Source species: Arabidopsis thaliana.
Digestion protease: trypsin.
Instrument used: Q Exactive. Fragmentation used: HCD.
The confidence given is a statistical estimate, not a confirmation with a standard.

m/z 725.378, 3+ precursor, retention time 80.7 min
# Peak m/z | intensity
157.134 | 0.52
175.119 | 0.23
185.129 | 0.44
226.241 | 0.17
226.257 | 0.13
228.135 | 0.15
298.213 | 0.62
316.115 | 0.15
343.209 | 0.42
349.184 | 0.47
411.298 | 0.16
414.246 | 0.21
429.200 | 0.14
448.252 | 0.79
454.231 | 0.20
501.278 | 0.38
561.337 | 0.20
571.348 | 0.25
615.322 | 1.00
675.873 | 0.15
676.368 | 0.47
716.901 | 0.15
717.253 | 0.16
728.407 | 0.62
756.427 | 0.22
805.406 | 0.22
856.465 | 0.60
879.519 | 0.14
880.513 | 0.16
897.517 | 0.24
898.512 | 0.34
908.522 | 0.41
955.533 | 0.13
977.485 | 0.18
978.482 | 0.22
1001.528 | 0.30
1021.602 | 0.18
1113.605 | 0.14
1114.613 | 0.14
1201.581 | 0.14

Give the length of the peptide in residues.
Residues: 21.

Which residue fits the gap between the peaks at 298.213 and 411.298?
The interval measures 113.085 and matches leucine or isoleucine (L/I), residue mass 113.084.

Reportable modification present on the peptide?
The answer is yes: oxidation on M8.

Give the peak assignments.
y6+ at 615.322 | b3+ at 298.213 | y7+ at 728.407 | y8+ at 856.465 | a2+ at 157.134 | b2+ at 185.129 | y3+ at 343.209 | y5+ at 501.278 | y1+ at 175.119 | y4+ at 414.246 | b4+ at 411.298 | int. VQ at 228.135 | y11+ iso1 at 1114.613 | y11+ at 1113.605 | b12-H2O+ at 1201.581 | y9+ at 955.533

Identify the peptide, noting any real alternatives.
1) AILISDAM[Oxidation]ETGTVQINSAPAR, probability 99%

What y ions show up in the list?
y1, y3, y4, y5, y6, y7, y8, y9 and y11.